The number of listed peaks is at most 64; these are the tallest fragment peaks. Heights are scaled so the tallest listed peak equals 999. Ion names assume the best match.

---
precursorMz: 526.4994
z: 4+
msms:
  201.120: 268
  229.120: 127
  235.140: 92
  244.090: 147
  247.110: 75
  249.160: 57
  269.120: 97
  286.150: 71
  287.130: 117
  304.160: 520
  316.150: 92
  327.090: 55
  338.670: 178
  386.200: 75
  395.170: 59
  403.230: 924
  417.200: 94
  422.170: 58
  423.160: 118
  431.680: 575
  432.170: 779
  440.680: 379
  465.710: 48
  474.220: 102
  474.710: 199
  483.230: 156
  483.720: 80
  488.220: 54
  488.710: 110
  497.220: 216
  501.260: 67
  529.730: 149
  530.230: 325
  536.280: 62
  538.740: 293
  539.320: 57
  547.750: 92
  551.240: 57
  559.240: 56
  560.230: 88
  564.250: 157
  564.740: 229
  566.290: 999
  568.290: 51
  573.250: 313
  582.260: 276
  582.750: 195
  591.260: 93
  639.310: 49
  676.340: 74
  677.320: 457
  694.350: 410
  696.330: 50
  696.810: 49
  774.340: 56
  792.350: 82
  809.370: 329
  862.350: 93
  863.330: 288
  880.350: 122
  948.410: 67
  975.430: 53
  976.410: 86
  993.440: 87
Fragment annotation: 566.290 (y_4); 403.230 (y_3); 432.170 (b_8-NH3 2+); 304.160 (y_2); 677.320 (y_5-NH3); 694.350 (y_5); 440.680 (b_8 2+); 809.370 (y_6); 538.740 (b_10-H2O 2+); 863.330 (b_8-NH3); 582.260 (b_11-H2O 2+); 497.220 (b_9 2+); 582.750 (b_11-NH3 2+); 338.670 (y_5-H2O 2+); 244.090 (internal DQ); 880.350 (b_8); 423.160 (b_4-NH3); 287.130 (y_2-NH3); 488.710 (b_9-NH3 2+); 591.260 (b_11 2+); 862.350 (b_8-H2O); 316.150 (internal SLD); 547.750 (b_10 2+); 993.440 (b_9); 976.410 (b_9-NH3); 792.350 (y_6-NH3); 386.200 (y_3-NH3); 676.340 (y_5-H2O); 286.150 (y_2-H2O); 559.240 (b_5-H2O); 488.220 (b_9-H2O 2+); 975.430 (b_9-H2O); 696.810 (b_13-NH3 2+)
Rank 1: QSSHHSTDITSLDQYVER - firm
Calculated monoisotopic mass: 2101.9665 Da | Error: +1.0 ppm | Explained intensity: 67% | Protein: Endoplasmin (Hsp90b1, Q66HD0) | Taxon: Rattus norvegicus | Precursor neutral mass: 2101.968 Da

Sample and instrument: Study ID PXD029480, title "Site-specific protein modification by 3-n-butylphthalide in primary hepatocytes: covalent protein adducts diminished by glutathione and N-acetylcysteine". Organism: Rattus norvegicus. The study compares the hepatotoxicity of 3-n-butylphthalide and its major metabolites in primary human and rat hepatocytes, and maps covalent protein adducts formed by the reactive metabolite 3-OH-NBP. It also tests whether glutathione or N-acetylcysteine reduces these adducts. The single deposited run appears to be a control sample from rat hepatocytes. The sample was digested using trypsin. The instrument used was Q Exactive HF-X.